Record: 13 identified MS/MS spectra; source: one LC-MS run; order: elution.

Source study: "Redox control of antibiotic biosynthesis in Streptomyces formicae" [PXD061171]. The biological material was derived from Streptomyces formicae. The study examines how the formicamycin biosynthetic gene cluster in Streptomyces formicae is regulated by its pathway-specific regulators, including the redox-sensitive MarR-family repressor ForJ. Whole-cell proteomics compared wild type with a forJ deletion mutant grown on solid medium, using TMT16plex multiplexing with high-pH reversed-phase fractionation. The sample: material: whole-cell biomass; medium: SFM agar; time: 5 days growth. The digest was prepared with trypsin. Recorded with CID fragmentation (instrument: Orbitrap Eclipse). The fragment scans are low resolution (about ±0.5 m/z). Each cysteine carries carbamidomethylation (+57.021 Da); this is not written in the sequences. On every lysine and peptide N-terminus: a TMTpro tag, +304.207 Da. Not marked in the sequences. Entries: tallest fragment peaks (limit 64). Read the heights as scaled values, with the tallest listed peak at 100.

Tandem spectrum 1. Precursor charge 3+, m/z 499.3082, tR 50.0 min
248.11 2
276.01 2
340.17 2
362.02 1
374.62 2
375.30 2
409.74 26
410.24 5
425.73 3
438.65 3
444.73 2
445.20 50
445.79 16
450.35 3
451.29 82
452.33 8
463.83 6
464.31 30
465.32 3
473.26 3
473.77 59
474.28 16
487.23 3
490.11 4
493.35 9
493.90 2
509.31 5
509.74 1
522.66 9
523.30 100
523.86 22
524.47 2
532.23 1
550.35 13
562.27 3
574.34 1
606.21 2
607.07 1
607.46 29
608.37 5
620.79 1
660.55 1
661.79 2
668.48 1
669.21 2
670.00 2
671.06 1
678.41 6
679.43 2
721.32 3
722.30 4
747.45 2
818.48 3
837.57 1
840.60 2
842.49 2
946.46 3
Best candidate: SAVGQAAGVK
Probability: 0.99
Intensity explained: 69%
Bonds covered: 6 of 9
What each peak is: y1 (451.29) | y2 (550.35) | y3 (607.46) | y4 (678.41) | y5^2 (375.30) | b3 (562.27) | b6 (818.48) | b6^2 (409.74) | b8 (946.46) | b8^2 (473.77) | b9^2 (523.30) | b7^2 or b2-H2O (445.20) | p-H2O^3 (493.35) | y1 M+1 (452.33) | y3 M+1 (608.37) | y4 M+1 (679.43)

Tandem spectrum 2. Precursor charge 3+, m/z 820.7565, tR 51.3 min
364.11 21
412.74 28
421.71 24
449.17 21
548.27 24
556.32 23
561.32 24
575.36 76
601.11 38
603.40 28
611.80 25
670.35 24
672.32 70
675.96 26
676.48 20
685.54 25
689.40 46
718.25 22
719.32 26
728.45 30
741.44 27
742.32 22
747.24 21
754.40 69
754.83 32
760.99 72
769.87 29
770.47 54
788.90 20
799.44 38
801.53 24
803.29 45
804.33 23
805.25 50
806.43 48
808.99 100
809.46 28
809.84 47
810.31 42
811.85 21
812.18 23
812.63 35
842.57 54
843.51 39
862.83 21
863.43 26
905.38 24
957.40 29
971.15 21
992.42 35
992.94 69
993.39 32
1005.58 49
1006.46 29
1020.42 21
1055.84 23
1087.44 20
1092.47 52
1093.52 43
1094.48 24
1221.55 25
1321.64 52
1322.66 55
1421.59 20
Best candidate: VEHATPTVTQSTVSDEGELR
Probability: 0.99
Intensity explained: 25%
Bonds covered: 10 of 19
What each peak is: y5 (603.40) | y6 (718.25) | y7 (805.25) | y9 (1005.58) | y10 (1092.47) | y12 (1321.64) | y15^2 (810.31) | b3 (670.35) | b4 (741.44) | b5 (842.57) | b5^2 (421.71) | b11^2 (728.45) | b18^2 (1087.44) | b10-H2O^2 (675.96) | y9 M+1 (1006.46) | y10 M+1 (1093.52)

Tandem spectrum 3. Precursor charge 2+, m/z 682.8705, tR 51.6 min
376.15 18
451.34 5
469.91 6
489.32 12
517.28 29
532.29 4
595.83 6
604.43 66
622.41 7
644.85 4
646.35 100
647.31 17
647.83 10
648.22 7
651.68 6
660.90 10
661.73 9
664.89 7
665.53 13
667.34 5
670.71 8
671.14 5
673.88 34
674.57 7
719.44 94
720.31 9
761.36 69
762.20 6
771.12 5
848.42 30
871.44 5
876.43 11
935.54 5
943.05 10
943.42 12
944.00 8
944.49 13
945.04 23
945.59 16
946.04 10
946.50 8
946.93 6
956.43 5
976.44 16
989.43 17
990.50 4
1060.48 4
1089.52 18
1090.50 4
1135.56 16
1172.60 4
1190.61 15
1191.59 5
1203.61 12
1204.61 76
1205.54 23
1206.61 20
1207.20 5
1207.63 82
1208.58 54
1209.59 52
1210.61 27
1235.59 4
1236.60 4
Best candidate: ALDDEQLTR
Probability: 0.99
Intensity explained: 48%
Bonds covered: 8 of 8
What each peak is: y4 (517.28) | y5 (646.35) | y6 (761.36) | y7 (876.43) | y8 (989.43) | b1 (376.15) | b2 (489.32) | b3 (604.43) | b4 (719.44) | b5 (848.42) | b6 (976.44) | b7 (1089.52) | b8 (1190.61) | b8-H2O (1172.60) | p-H2O^2 (673.88) | y5 M+1 (647.31) | b4 M+1 (720.31) | y6 M+1 (762.20) | y8 M+1 (990.50) | b7 M+1 (1090.50) | b8 M+1 (1191.59)

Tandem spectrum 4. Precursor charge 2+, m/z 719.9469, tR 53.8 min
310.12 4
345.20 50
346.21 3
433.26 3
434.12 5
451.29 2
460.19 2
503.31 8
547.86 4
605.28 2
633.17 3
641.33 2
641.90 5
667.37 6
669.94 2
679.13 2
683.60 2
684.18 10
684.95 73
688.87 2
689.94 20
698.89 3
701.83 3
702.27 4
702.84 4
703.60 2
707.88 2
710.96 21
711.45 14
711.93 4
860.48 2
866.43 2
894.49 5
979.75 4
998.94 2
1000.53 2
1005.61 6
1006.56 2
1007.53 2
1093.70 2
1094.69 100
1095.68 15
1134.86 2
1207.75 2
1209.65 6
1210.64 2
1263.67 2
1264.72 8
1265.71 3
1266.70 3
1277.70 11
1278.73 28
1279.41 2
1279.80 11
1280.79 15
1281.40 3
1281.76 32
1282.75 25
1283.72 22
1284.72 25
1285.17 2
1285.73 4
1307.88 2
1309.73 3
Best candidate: EKLDGLR
Probability: 0.95
Intensity explained: 36%
Bonds covered: 5 of 6
What each peak is: y3 (345.20) | y4 (460.19) | y6 (1005.61) | y6^2 (503.31) | b1 (434.12) | b2 (866.43) | b3 (979.75) | b4 (1094.69) | b6 (1264.72) | p-H2O^2 (710.96) | y6 M+1 (1006.56) | b4 M+1 (1095.68) | b6 M+1 (1265.71)

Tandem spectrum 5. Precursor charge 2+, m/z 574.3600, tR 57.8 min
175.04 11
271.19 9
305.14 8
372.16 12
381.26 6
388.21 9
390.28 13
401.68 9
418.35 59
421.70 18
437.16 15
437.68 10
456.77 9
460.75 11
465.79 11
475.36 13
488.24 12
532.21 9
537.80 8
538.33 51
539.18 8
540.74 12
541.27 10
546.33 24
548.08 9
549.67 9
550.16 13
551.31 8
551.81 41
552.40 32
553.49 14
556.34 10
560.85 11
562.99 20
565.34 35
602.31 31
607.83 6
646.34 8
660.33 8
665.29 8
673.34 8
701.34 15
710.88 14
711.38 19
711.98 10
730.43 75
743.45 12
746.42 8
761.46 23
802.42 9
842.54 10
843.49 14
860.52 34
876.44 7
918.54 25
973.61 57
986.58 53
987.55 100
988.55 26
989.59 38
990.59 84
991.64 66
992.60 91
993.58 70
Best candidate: LGGGATVIR
Probability: 0.99
Intensity explained: 26%
Bonds covered: 7 of 8
What each peak is: y1 (175.04) | y4 (488.24) | y7 (673.34) | y8 (730.43) | b1 (418.35) | b2 (475.36) | b3 (532.21) | b5 (660.33) | b6 (761.46) | b7 (860.52) | b8 (973.61) | b6-H2O (743.45) | b7-H2O (842.54) | a1 (390.28) | y2-NH3 or y5-H2O^2 (271.19) | p-H2O^2 (565.34)

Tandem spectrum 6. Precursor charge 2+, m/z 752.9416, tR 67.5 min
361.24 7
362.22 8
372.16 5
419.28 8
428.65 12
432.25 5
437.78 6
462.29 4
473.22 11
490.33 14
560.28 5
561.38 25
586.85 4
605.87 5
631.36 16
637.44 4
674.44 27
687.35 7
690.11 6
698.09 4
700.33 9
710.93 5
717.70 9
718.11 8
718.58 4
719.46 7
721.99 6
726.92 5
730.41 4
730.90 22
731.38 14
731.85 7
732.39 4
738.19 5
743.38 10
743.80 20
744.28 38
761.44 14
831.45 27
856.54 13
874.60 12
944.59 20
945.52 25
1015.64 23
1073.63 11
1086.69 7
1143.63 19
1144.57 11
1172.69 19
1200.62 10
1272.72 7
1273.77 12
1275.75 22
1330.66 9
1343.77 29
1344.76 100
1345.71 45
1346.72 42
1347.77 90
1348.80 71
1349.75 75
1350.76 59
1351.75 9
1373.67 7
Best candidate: GGAALSIAQVTGR
Probability: 0.99
Intensity explained: 34%
Bonds covered: 12 of 12
What each peak is: y4 (432.25) | y5 (560.28) | y6 (631.36) | y8 (831.45) | y9 (944.59) | y10 (1015.64) | y11 (1086.69) | y12 (1143.63) | b1 (362.22) | b2 (419.28) | b3 (490.33) | b4 (561.38) | b5 (674.44) | b6 (761.44) | b7 (874.60) | b8 (945.52) | b9 (1073.63) | b10 (1172.69) | b11 (1273.77) | b12 (1330.66) | b6-H2O (743.38) | b7-H2O (856.54) | a3 (462.29) | b3-NH3 or y9^2 (473.22) | p-H2O^2 (744.28) | y12 M+1 (1144.57)

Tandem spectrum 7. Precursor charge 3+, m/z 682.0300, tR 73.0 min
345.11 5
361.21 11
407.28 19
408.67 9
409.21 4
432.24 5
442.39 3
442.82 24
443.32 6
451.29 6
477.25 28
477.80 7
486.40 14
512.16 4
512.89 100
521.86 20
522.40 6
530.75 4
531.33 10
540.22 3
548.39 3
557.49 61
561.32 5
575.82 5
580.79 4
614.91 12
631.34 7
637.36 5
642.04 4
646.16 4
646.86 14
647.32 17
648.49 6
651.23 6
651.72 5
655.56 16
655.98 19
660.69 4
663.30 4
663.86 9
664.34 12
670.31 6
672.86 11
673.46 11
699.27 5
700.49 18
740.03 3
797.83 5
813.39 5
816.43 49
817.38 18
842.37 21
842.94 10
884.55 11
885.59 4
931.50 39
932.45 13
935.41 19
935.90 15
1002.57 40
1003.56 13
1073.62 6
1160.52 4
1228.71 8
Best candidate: QAPVLASAADPASEAWR
Probability: 0.99
Intensity explained: 66%
Bonds covered: 11 of 16
What each peak is: y2 (361.21) | y3 (432.24) | y4 (561.32) | y7 (816.43) | y7^2 (408.67) | y8 (931.50) | y9 (1002.57) | y10 (1073.62) | y11 (1160.52) | y11^2 (580.79) | y13^2 (672.86) | b4 (700.49) | b5^2 (407.28) | b6 (884.55) | b8^2 (521.86) | b9^2 (557.49) | b10 (1228.71) | b10^2 (614.91) | b15^2 (842.37) | b16^2 (935.41) | y5-NH3 (631.34) | b8-H2O^2 (512.89) | b9-H2O^2 (548.39) | b2-H2O or b7^2 (486.40) | y13-H2O^2 or b11^2 (663.86) | y7 M+1 (817.38) | b6 M+1 (885.59) | y8 M+1 (932.45) | y9 M+1 (1003.56)

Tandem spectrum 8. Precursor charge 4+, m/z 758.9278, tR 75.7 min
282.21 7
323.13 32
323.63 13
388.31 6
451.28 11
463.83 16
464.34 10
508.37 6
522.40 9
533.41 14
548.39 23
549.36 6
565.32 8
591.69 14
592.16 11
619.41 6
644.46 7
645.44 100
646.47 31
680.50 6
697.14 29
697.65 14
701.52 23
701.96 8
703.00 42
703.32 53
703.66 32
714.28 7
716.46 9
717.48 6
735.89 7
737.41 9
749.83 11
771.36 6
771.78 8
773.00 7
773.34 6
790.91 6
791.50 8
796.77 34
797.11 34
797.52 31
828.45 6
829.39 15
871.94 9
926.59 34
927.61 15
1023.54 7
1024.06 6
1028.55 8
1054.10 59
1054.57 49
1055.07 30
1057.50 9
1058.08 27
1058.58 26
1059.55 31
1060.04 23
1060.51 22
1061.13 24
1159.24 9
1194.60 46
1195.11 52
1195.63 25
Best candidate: AFNDYLTANSSADKPIAPPK
Probability: 0.99
Intensity explained: 39%
Bonds covered: 9 of 19
What each peak is: y1 (451.28) | y2 (548.39) | y3 (645.44) | y3^2 (323.13) | y4 (716.46) | y6 (926.59) | y6^2 (463.83) | y8^2 (737.41) | y15^2 (1059.55) | b6 (1028.55) | b10^2 (701.52) | b14^2 (1054.10) | b16^2 (1159.24) | b17^2 (1195.11) | b3-H2O (619.41) | b11-H2O^2 (735.89) | b12-H2O^2 (771.36) | y2 M+1 (549.36) | y3 M+1 (646.47) | y6 M+1 (927.61)

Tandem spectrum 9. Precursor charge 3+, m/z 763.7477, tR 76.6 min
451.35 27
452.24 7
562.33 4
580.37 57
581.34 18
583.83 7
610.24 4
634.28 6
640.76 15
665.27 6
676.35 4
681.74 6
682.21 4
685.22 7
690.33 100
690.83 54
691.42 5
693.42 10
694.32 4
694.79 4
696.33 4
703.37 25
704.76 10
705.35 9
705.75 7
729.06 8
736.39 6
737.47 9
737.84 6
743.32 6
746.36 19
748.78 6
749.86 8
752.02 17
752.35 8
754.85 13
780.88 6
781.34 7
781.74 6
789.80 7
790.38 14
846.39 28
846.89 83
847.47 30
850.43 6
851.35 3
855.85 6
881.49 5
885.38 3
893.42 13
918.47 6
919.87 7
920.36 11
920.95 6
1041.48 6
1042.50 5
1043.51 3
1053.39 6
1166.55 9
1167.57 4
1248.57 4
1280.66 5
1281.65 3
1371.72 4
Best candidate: SDIAGTTTDLESTLEK
Probability: 0.90
Intensity explained: 33%
Bonds covered: 6 of 15
What each peak is: y1 (451.35) | y2 (580.37) | y3 (693.42) | y5 (881.49) | b9 (1166.55) | b9^2 (583.83) | b10^2 (640.76) | b11^2 (704.76) | b15^2 (920.36) | b14-H2O^2 (846.89) | y1 M+1 (452.24) | y2 M+1 (581.34) | y3 M+1 (694.32) | b9 M+1 (1167.57)

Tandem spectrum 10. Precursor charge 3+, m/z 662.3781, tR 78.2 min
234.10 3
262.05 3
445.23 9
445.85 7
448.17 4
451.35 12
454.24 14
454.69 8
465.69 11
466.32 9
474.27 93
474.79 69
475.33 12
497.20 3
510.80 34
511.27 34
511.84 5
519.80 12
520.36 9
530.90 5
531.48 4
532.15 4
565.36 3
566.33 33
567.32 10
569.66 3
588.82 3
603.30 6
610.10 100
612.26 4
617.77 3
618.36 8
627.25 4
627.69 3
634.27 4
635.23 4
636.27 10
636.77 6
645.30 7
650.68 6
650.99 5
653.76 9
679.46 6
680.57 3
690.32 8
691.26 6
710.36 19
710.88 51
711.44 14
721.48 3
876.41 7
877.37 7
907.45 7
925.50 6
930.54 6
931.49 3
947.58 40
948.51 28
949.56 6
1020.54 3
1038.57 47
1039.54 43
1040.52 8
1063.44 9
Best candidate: AFVDSTLPGNLDK
Probability: 0.90
Intensity explained: 46%
Bonds covered: 5 of 12
What each peak is: y1 (451.35) | y2 (566.33) | y3 (679.46) | y6 (947.58) | y6^2 (474.27) | y7^2 (530.90) | b6 (925.50) | b7 (1038.57) | b7^2 (519.80) | b10^2 (653.76) | b11^2 (710.88) | b6-H2O (907.45) | b6-H2O^2 (454.24) | b7-H2O (1020.54) | b7-H2O^2 (510.80) | y6-H2O^2 or y6-NH3^2 (465.69) | y2 M+1 (567.32) | y3 M+1 (680.57) | y6 M+1 (948.51)

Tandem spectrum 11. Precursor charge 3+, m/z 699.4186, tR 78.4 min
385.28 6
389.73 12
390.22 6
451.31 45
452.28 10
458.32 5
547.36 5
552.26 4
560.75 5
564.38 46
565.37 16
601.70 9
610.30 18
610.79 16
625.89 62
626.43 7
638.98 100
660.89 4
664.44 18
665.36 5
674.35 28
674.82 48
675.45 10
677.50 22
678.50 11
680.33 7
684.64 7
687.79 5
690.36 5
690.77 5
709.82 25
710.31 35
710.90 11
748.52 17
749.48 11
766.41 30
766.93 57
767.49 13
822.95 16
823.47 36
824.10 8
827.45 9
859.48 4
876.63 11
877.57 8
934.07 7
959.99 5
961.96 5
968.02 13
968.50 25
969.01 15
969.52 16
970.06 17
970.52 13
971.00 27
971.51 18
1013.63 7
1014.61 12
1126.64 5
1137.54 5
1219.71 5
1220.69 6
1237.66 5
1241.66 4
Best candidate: SRDDLQTVQALLK isolated at M+1
Probability: 0.90
Intensity explained: 35%
Bonds covered: 7 of 12
What each peak is: y1 (451.31) | y2 (564.38) | y3 (677.50) | y4 (748.52) | y5 (876.63) | b4^2 (389.73) | b7^2 (560.75) | b8 (1219.71) | b8^2 (610.30) | b9^2 (674.82) | b10^2 (710.31) | b11^2 (766.41) | b12^2 (822.95) | y2-NH3 (547.36) | y5-NH3 (859.48) | y1 M+1 (452.28) | y2 M+1 (565.37) | y3 M+1 (678.50) | y5 M+1 (877.57)

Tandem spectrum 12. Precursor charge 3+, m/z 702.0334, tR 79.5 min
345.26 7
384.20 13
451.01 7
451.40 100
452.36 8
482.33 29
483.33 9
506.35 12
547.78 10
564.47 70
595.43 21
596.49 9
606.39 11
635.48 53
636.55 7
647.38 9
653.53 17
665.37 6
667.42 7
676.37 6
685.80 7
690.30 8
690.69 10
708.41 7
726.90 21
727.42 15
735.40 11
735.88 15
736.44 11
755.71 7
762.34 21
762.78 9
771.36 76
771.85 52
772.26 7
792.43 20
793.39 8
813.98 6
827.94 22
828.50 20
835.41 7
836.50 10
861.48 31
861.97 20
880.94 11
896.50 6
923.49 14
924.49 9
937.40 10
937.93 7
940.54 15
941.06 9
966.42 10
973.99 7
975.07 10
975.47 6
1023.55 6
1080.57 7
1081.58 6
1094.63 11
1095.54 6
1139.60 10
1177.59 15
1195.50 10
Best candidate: AMVEGMTDEQILHLGR
Probability: 0.90
Intensity explained: 18%
Bonds covered: 11 of 15
What each peak is: y3 (345.26) | y4 (482.33) | y5 (595.43) | y6 (708.41) | y7 (836.50) | y9 (1080.57) | b3 (606.39) | b4 (735.40) | b5 (792.43) | b6 (923.49) | b8 (1139.60) | y12-H2O^2 (676.37) | y5 M+1 (596.49) | b5 M+1 (793.39) | b6 M+1 (924.49)

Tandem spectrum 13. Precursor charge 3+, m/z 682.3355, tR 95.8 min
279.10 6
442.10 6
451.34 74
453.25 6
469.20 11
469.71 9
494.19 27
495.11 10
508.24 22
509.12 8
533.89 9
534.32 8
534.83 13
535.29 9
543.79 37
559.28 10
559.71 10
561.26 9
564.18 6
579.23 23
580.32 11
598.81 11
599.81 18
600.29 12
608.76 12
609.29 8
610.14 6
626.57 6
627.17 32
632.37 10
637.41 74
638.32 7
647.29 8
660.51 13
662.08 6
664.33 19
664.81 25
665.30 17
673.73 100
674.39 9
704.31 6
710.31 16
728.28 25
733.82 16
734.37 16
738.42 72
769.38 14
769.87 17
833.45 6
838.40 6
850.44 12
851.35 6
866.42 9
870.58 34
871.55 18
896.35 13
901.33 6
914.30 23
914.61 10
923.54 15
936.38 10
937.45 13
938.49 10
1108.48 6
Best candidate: FWEAVEEGDVADFAR
Probability: 0.90
Intensity explained: 19%
Bonds covered: 7 of 14
What each peak is: y4 (508.24) | y5 (579.23) | y8 (850.44) | y10 (1108.48) | y13^2 (704.31) | b4 (838.40) | b5 (937.45) | b8^2 (627.17) | b10^2 (733.82) | b11^2 (769.87) | y5-H2O (561.26) | y8-NH3 (833.45) | y4 M+1 (509.12) | y5 M+1 (580.32) | y8 M+1 (851.35) | b5 M+1 (938.49)